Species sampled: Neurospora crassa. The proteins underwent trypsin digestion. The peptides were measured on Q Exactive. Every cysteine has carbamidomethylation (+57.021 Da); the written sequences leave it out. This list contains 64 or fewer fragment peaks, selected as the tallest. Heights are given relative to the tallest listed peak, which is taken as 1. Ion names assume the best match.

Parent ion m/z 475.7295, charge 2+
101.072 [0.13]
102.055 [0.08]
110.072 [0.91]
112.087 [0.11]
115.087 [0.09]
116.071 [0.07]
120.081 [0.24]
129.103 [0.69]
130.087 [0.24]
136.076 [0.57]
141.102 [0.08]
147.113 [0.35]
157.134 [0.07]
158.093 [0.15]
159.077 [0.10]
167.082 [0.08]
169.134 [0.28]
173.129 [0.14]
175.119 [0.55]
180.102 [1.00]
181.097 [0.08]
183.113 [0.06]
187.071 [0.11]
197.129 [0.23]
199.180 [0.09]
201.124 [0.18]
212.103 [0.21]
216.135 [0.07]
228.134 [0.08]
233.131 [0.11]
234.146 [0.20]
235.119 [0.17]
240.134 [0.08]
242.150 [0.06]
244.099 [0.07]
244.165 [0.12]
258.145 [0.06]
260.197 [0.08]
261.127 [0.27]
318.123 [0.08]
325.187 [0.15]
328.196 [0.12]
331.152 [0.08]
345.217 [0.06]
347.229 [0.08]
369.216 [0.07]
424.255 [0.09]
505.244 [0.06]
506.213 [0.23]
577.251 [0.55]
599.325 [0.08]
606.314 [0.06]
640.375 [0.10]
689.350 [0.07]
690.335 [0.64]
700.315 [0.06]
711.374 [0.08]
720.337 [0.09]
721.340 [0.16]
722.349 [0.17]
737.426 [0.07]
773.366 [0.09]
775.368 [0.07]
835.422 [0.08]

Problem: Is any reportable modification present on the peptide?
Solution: Yes. Modification entry: oxidation on M2.

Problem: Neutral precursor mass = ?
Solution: 949.444 Da. Working: subtract the proton mass 1.00728 from the m/z, then multiply by 2.

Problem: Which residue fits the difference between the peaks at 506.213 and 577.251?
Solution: Measured gap 71.038 versus residue mass 71.037: a match to alanine (A).

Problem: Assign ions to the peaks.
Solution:
690.335 → y_6
175.119 → y_1
577.251 → y_5
261.127 → b_2
197.129 → b_2-CH4SO
506.213 → y_4
158.093 → y_1-NH3
112.087 → Imm-R-NH3
233.131 → a_2
318.123 → y_2-NH3
242.150 → int(IAG)

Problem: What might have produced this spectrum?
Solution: LM(ox)IAGNCR
P(correct): 0.99
Other candidates: -

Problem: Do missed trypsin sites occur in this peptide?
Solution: There are none.

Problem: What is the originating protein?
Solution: NADH-ubiquinone oxidoreductase 78 kDa subunit, mitochondrial (nuo78, P24918), residues 73 to 80.

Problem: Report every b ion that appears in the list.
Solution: b2.

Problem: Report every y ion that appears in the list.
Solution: y1, y4, y5 and y6.